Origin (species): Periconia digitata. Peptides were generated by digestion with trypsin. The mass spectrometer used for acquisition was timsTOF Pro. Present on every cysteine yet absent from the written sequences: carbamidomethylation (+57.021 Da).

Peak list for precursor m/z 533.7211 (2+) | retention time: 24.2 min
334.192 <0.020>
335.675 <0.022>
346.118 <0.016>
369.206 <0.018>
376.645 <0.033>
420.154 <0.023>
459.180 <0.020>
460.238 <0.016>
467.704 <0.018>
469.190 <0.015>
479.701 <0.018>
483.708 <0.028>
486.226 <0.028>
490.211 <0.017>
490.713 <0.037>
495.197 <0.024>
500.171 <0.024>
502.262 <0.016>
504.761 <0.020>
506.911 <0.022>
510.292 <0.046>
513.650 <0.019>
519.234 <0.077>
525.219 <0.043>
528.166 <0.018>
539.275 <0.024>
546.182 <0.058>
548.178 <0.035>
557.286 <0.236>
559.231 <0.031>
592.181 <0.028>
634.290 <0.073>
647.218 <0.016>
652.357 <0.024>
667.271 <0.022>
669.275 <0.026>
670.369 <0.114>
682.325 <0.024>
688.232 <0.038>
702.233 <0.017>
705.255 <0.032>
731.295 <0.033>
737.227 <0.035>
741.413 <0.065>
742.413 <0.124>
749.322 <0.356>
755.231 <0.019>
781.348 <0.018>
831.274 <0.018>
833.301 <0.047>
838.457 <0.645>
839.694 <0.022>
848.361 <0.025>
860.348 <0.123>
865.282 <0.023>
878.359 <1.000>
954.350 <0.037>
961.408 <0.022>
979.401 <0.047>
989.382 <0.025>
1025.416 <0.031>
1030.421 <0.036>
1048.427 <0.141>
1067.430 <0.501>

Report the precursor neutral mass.
By the relation M = (m/z − 1.00728) × 2, M is 1065.428 Da.

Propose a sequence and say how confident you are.
STEDDWWK
Posterior probability: 0.98

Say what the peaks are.
878.359  y6
749.322  y5
860.348  y6-H2O
634.290  y4
979.401  y7
525.219  prec-NH3^2
548.178  b5
731.295  y5-H2O
961.408  y7-H2O
490.211  y7^2
346.118  TED internal
Probably mixed in: DLPALPPSEK/2 at m/z 533.78, with y4 460.238, y5 557.286, y6 670.369, y8 838.457